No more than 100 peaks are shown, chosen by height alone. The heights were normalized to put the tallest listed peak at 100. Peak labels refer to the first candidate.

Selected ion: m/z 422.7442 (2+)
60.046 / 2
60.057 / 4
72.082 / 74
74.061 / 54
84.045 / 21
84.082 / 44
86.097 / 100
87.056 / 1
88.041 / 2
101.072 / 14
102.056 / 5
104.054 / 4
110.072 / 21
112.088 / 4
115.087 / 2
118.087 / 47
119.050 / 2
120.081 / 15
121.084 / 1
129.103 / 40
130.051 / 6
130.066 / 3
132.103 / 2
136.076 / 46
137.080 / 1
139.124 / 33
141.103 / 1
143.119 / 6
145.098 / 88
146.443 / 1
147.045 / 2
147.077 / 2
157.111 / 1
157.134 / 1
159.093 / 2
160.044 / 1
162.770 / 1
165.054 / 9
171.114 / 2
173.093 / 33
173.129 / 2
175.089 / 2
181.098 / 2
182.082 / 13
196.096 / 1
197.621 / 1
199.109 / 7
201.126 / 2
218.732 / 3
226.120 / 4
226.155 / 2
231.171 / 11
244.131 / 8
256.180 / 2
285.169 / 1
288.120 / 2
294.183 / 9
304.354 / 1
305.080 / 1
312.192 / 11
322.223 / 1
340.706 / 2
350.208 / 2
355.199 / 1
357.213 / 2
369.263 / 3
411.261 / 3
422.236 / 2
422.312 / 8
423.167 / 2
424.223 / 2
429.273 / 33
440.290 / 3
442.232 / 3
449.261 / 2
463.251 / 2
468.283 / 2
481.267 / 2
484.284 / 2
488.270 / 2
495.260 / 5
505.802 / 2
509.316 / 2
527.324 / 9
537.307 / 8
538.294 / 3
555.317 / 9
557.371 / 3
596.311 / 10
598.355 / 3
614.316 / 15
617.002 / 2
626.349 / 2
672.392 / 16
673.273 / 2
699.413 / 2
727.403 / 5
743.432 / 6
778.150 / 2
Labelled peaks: 118.087 y1+ +V, 231.171 y2+ +L, 429.273 y4+ +PT, 557.371 y5+ +K, 672.392 y6+ +D, 743.432 y7+ +A, 173.093 b2+ +TA, 288.120 b3+ +D, 614.316 b6+ +KPT, 727.403 b7+ +L, 411.261 y4-H2O+, 495.260 b5-H2O+, 596.311 b6-H2O+, 355.199 b7-H2O++, 74.061 a1+, 145.098 a2+, 171.114 int PT-CO, 181.098 int PT-H2O, 199.109 int PT, 226.155 int KP, 244.131 int DK, 294.183 int PTL-H2O, 312.192 int PTL, 440.290 int KPTL, 442.232 int DKPT, 72.082 immonium V, 84.082 immonium K-NH3, 86.097 immonium L/I, 88.041 immonium D
Assignment: TADKPTLV
Probability correct: 0.99
Formula: C37H65N9O13; Calculated mass: 843.4702 Da; Bond coverage: 6 of 7; Species: Homo sapiens; Order taken from the database: P5-T6

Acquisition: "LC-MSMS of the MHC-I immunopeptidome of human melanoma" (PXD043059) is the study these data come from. In terms of species, the sample is from Homo sapiens. The workflow contained no protease digestion step. Instrument of acquisition: orbitrap.